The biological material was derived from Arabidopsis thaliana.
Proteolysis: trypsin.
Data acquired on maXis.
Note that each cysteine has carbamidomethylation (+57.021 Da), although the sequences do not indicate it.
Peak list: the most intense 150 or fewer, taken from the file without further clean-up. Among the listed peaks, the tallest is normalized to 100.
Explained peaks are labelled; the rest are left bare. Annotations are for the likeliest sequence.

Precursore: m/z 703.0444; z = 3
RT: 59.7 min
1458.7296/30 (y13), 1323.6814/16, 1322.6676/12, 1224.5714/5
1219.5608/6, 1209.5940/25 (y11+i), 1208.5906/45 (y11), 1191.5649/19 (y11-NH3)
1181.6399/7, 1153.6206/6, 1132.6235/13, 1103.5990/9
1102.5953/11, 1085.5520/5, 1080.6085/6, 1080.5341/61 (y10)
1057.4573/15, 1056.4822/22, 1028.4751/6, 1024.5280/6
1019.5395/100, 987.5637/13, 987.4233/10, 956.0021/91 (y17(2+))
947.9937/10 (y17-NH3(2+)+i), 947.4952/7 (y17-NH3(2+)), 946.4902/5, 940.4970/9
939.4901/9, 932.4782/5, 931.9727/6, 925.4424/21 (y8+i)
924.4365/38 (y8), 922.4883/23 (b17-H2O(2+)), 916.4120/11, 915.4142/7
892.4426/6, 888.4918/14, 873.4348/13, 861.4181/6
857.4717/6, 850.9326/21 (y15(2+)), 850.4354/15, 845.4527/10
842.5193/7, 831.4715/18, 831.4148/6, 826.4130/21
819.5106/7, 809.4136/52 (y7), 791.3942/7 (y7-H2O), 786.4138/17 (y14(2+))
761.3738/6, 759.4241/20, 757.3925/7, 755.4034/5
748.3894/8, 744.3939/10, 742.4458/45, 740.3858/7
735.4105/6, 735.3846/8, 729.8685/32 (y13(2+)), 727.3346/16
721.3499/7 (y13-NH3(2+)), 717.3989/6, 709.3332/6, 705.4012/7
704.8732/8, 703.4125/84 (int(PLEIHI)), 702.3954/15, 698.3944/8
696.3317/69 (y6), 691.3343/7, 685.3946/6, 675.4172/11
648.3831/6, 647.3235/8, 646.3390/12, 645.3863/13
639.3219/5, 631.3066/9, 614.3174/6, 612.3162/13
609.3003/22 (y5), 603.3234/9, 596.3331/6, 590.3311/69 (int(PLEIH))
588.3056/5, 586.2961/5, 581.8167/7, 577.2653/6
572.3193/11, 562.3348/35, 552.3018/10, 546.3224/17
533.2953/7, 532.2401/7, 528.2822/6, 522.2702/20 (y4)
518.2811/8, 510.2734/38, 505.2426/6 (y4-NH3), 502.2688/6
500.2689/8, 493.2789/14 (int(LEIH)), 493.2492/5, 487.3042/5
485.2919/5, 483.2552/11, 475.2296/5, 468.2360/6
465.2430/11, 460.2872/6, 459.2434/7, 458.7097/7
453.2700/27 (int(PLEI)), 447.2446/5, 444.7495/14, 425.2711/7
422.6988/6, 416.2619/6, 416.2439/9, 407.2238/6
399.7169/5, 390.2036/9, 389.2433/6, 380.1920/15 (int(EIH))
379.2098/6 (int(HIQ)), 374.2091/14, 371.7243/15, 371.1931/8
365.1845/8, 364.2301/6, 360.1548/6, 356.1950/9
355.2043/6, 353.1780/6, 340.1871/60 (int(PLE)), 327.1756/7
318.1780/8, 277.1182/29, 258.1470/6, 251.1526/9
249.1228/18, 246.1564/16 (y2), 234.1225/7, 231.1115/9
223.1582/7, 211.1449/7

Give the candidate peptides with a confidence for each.
PVPLEIHIQGVDISSFEAR [secure, 99%]